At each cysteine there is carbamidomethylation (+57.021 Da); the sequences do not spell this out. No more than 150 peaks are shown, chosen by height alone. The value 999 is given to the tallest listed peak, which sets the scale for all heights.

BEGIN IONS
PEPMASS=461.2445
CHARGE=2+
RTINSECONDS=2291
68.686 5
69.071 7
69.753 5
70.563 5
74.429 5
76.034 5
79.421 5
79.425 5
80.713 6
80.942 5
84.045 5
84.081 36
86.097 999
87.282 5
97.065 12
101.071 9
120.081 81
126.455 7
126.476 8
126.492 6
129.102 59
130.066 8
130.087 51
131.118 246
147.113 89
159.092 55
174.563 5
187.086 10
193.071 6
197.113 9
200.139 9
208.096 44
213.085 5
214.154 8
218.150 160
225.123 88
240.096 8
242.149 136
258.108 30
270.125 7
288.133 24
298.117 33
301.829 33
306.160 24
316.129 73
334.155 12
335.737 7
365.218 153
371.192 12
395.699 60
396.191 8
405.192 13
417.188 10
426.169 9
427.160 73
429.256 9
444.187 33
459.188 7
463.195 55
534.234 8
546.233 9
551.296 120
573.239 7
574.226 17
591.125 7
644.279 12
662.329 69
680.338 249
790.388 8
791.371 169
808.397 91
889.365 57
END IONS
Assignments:
- 84.05: imm. E-H2O
- 84.08: imm. K-NH3
- 86.10: imm. L/I
- 101.07: imm. Q
- 120.08: imm. F
- 129.10: y1-H2O
- 130.09: y1-NH3
- 147.11: y1
- 159.09: imm. W
- 200.14: y2-H2O
- 214.15: a2
- 218.15: y2
- 225.12: b2-NH3
- 240.10: internal-QE-H2O
- 242.15: b2
- 258.11: internal-QE
- 288.13: internal-EW-CO
- 298.12: internal-EW-H2O
- 306.16: internal-WF-CO
- 316.13: internal-EW
- 334.16: internal-WF
- 365.22: y3
- 371.19: b3
- 395.70: y6-H2O(2+)
- 396.19: y6-NH3(2+)
- 405.19: internal-WFA
- 444.19: internal-QEW
- 463.20: internal-EWF
- 534.23: internal-EWFA
- 551.30: y4
- 662.33: y5-H2O
- 680.34: y5
- 790.39: y6-H2O
- 791.37: y6-NH3
- 808.40: y6
Possible sequences: {"LQEWFAK": "99%"}
Modified residues: none
Chemical formula: C45H64N10O11
Theoretical neutral mass: 920.4756 Da
Matched intensity: 81%
Bonds covered: 6 of 6
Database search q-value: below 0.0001
Protein match: Inosine triphosphate pyrophosphatase (SMACR_04510, A0A8S8ZZI9)
Protein positions: 182-188
Order not shown by the fragments: none

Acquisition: The sample material stems from Sordaria macrospora. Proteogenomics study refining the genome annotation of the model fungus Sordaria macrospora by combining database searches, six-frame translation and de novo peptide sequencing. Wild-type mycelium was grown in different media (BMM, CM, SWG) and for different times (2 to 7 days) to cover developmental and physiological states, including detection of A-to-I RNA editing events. Conditions of this sample: strain: R19027 (wild type); genotype: wild type; genome: PRJNA391581; material: mycelium; time: 7 days; medium: BMM liquid medium; method: trypsin digestion, pH 8. Proteins were digested with trypsin.